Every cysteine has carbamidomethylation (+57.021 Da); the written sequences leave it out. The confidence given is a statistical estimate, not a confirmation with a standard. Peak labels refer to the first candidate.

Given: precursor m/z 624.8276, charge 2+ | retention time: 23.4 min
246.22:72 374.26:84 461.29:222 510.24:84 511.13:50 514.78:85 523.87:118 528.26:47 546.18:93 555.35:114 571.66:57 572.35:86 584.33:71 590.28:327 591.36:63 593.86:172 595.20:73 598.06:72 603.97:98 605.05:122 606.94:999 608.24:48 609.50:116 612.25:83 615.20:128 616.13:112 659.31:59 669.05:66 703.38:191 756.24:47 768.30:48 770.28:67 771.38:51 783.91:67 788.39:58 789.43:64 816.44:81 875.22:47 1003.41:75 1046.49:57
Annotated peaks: 246.22 is y2 | 374.26 is y3 | 461.29 is y4 | 590.28 is y5 | 703.38 is y6 | 816.44 is y7 | 523.87 is y9^2+ | 546.18 is b5 | 659.31 is b6 | 788.39 is b7 | 1003.41 is b9 | 572.35 is y5-H2O | 514.78 is y9-H2O^2+ | 528.26 is b5-H2O | 770.28 is b7-H2O | 591.36 is y5 isotope
Top hit: TTTELLESQAR
Certainty: confident
PTMs: none
Elemental formula: C51H89N15O21
Share of listed intensity explained: 38%
Bond coverage: 7 of 10
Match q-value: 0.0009
Protein: Uncharacterized protein (Tb05.6E7.590, Q57U93)
Protein positions: 294-304
Species: Trypanosoma brucei
Measured neutral mass: 1247.641 Da

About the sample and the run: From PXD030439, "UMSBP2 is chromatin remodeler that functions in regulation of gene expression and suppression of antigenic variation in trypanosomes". Taxonomy: Trypanosoma brucei. Sample conditions: material: cell lysate; treatment: affinity pull-down with TbUMSBP2 bait; extract: high-salt eluate, SDS-PAGE gel band, tryptic digest. The enzyme used for digestion was trypsin. The peptide ions were fragmented by CID; the mass spectrometer was LTQ Orbitrap. MS2 resolution: low (0.5 m/z tolerance).